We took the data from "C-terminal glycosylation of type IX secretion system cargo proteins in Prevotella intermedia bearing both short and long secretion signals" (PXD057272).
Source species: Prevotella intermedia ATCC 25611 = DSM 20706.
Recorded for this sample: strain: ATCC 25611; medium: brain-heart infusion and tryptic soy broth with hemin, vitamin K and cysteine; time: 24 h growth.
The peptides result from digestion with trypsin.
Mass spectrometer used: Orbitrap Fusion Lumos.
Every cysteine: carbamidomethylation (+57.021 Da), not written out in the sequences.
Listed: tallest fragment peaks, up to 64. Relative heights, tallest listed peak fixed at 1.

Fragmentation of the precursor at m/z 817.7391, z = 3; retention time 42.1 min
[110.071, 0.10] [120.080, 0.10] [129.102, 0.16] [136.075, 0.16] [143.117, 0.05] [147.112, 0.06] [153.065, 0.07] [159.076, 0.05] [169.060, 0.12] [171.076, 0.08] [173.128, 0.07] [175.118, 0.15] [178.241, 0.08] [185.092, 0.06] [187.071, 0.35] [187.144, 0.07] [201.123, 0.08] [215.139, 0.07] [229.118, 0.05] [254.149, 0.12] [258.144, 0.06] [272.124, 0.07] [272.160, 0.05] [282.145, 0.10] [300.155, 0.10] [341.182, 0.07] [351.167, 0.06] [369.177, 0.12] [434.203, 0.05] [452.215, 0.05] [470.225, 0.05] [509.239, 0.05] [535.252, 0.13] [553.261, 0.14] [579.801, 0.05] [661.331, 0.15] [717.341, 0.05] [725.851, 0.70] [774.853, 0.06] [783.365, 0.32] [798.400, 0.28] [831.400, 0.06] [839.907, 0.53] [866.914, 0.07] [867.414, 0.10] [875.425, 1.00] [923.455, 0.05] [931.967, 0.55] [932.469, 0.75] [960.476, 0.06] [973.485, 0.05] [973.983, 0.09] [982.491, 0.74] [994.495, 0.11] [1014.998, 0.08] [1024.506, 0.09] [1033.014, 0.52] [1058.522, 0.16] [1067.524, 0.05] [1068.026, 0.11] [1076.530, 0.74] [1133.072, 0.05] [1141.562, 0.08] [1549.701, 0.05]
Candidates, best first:
* EGLSTTLALDEYFGRPHQNFR	confident
Modified residues: none
Error: -1.0 ppm
Explained intensity: 84%
Neutral mass: 2450.195 Da
Identified fragments: [(110.071, "imm(H)"), (120.080, "imm(F)"), (136.075, "imm(Y)"), (159.076, "a2"), (169.060, "b2-H2O"), (173.128, "internal LS-CO"), (175.118, "y1"), (187.071, "b2"), (187.144, "internal TL-CO"), (201.123, "internal LS"), (215.139, "internal TL"), (229.118, "internal LD"), (258.144, "internal GLS"), (272.160, "a3"), (282.145, "b3-H2O"), (300.155, "b3"), (369.177, "b4-H2O"), (470.225, "b5-H2O"), (579.801, "y9²⁺"), (661.331, "y10²⁺"), (717.341, "y11-NH3²⁺"), (725.851, "y11²⁺"), (774.853, "y12-NH3²⁺"), (783.365, "y12²⁺"), (798.400, "y6"), (831.400, "y13-NH3²⁺"), (839.907, "y13²⁺"), (867.414, "b16-NH3²⁺"), (875.425, "y14²⁺"), (923.455, "y15-NH3²⁺"), (931.967, "y15²⁺"), (932.469, "y15²⁺ iso1"), (973.485, "y16-H2O²⁺"), (973.983, "y16-NH3²⁺"), (982.491, "y16²⁺"), (994.495, "y8-NH3"), (1024.506, "y17-NH3²⁺"), (1033.014, "y17²⁺"), (1067.524, "y18-H2O²⁺"), (1068.026, "y18-NH3²⁺"), (1076.530, "y18²⁺"), (1133.072, "y19²⁺"), (1141.562, "y9-NH3")]